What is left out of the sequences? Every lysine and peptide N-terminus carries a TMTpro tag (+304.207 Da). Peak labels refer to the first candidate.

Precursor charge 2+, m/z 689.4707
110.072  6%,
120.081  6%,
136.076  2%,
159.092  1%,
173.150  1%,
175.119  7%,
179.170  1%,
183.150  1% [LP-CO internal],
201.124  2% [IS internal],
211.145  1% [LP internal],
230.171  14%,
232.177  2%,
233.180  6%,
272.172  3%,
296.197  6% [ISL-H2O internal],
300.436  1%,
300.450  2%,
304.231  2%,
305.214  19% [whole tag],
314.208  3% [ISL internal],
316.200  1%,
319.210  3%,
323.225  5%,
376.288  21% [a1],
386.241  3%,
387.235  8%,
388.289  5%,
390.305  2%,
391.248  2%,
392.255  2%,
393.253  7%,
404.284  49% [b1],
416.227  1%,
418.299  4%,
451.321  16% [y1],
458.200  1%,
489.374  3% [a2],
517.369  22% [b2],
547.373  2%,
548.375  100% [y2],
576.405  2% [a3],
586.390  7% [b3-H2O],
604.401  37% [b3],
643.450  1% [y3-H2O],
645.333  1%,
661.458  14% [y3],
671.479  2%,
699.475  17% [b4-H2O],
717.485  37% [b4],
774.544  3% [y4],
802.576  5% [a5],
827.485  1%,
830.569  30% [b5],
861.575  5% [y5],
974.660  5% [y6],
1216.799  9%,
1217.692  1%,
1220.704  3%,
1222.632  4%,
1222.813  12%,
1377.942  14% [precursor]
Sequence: VISLLPK, near certain
Modifications: only the fixed ones; Elemental formula: C53[13C]14H118N10[15N]4O15; Error: +1.2 ppm; Explained intensity: 76%; Cleavages seen: 6 of 6; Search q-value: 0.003; Neutral mass: 1376.927 Da; Stretches of unproven order: none

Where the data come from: The specimen is from Homo sapiens. Proteins were digested with trypsin. MS instrument: Q Exactive HF-X. The peak lists were processed by MaxQuant, which moves fragments of known charge to their 1+ m/z.